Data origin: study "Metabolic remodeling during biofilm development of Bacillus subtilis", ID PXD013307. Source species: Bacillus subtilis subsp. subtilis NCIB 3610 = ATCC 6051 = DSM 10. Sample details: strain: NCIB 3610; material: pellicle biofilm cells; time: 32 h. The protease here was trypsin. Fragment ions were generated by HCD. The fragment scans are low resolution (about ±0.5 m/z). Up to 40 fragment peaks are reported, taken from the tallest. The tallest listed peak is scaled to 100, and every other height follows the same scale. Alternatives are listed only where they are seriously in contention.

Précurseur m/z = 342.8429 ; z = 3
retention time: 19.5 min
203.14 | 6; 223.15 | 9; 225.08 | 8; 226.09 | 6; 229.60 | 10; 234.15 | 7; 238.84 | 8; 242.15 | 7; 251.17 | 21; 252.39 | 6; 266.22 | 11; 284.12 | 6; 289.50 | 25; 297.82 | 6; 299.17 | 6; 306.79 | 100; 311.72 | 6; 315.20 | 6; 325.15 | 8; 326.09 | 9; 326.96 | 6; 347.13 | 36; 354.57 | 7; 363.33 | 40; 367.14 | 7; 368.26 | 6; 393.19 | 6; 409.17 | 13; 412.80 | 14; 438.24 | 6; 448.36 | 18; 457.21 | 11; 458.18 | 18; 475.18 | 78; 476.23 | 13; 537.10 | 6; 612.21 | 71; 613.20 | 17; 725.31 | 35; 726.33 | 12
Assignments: {"y3 +GDR": 347.13, "y4 +Q": 475.18, "y5 +H": 612.21, "y5++": 306.79, "y6 +L": 725.31, "y6++": 363.33, "y7++ +V": 412.80, "y8++ +A": 448.36, "b2 +MA": 203.14, "y4-H2O": 457.21, "y4-NH3": 458.18, "b3-H2O": 284.12, "y4 isotope": 476.23, "y5 isotope": 613.20, "y6 isotope": 726.33}
Likeliest peptide: MAVLHQGDR
Est. probability: 0.99
Close rivals: n/a
Chemical formula: C42H71N15O13S | Monoisotopic mass: 1025.5076 Da | Precursor mass error: -0.8 ppm | Intensity explained: 69% | Bond coverage: 6 of 8 | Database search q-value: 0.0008 | Precursor neutral mass: 1025.507 Da | Residues the ladder does not order: G7-R9